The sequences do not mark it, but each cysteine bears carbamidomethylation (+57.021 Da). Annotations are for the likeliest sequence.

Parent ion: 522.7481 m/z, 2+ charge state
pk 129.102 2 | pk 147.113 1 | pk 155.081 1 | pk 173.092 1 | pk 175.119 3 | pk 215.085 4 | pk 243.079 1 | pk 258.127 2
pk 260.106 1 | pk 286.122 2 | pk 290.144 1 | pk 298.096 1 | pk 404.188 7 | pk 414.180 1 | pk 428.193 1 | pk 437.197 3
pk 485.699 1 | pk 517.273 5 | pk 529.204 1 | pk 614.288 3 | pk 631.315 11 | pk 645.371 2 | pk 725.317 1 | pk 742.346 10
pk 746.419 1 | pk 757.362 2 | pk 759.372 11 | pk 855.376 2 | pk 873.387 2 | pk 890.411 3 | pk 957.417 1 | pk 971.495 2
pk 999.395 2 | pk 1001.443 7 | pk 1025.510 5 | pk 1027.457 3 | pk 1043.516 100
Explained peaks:
y1 +R 175.119
y2 +D 290.144
y3 +N 404.188
y4 +L 517.273
y5 +N 631.315
y6 +Q 759.372
y7 +M 890.411
b2 +AT[Dehydrated] 155.081
b3 +M 286.122
b4 +Q 414.180
y5-NH3 614.288
y6-NH3 742.346
y7-NH3 873.387
y7-NH3++ 437.197
a3 258.127
Candidate peptides:
- AT[Dehydrated]MQNLNDR [0.85]
- other [0.15]
Modified residues: dehydration on T2 | Molecular formula: C41H69N15O15S | Precursor error: -0.2 ppm | Matched intensity: 31% | Backbone bonds with an ion: 7 of 8 | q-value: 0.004 | Order not fixed by the main ion series: A1-T2

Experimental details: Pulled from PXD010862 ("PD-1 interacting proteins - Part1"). Species of origin: Mus musculus. The sample: material: CD4+ effector T cells; extract: Strep-Tactin affinity purification of PD-1 complexes. The enzyme used for digestion was trypsin. Data were collected on Orbitrap Fusion Lumos. Fragments with a clear isotope pattern were recalculated as singly charged ions.